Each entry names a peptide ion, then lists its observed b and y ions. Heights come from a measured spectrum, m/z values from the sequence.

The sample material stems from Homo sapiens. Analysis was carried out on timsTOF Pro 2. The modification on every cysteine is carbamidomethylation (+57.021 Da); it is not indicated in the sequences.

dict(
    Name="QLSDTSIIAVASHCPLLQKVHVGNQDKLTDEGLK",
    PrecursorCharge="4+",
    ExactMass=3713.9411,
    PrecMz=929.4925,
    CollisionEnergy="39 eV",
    peaks={
    561.288: (88, "y5"),
    662.349: (58, "b13 2+"),
    742.364: (82, "b14 2+"),
    847.433: (100, "b16 2+"),
    929.494: (90, "b9"),
    955.010: (86, "y17 2+"),
    1018.542: (61, "y9"),
    1099.599: (38, "b11"),
    1196.636: (46, "y21 2+")
}
)

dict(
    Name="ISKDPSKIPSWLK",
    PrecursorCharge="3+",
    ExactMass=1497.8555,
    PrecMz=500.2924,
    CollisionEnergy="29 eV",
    peaks={
    315.684: (34, "y5 2+"),
    329.218: (27, "b3"),
    378.716: (34, "b7 2+"),
    444.245: (24, "b4"),
    446.276: (28, "y3"),
    479.790: (26, "y8 2+"),
    527.301: (30, "b10 2+"),
    528.316: (36, "y9 2+"),
    533.308: (22, "y4"),
    541.298: (24, "b5"),
    585.830: (24, "y10 2+"),
    628.330: (22, "b6"),
    630.361: (100, "y5"),
    649.877: (18, "y11 2+"),
    693.393: (44, "y12 2+"),
    743.445: (58, "y6"),
    756.425: (33, "b7"),
    869.509: (12, "b8"),
    871.540: (10, "y7"),
    958.572: (19, "y8"),
    1055.625: (10, "y9"),
    1170.652: (26, "y10"),
    1239.673: (14, "b11")
}
)

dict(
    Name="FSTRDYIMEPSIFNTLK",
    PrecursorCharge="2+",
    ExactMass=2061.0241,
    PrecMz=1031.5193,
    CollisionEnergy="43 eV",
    peaks={
    475.287: (100, "y4"),
    622.356: (55, "y5"),
    883.431: (30, "b7"),
    919.525: (51, "y8"),
    1143.514: (48, "b9"),
    1455.755: (58, "y12")
}
)